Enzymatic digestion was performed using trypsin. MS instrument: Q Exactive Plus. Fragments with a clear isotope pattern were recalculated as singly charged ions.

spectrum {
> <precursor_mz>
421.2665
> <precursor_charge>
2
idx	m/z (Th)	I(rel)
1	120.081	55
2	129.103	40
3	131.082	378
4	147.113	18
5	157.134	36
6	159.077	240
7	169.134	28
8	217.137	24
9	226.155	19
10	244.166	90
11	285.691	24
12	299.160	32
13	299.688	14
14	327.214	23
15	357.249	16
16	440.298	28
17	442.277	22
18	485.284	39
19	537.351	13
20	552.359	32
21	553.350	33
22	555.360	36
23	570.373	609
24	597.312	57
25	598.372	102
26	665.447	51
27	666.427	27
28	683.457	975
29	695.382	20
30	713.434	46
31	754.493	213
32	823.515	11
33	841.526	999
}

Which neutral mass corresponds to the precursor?
840.518 Da, i.e. (m/z − 1.00728) × 2.

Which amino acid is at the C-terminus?
Lysine, written K.

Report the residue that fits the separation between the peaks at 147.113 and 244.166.
The step is 97.053; proline (P) has residue mass 97.053 and matches it.

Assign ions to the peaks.
129.103 → y1-H2O+
131.082 → a2+
147.113 → y1+
159.077 → b2+
226.155 → y2-H2O+
244.166 → y2+
285.691 → y5++
299.688 → b6++
327.214 → internal IGR
357.249 → y3+
440.298 → internal IGRL
485.284 → b5+
553.350 → y5-NH3+
570.373 → y5+
598.372 → b6+
666.427 → y6-NH3+
683.457 → y6+
754.493 → y7+
841.526 → precursor+

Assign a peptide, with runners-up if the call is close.
#1 SAIGRLPK 99%

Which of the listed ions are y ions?
y1, y2, y3, y5, y6 and y7.

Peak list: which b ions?
b2, b5 and b6.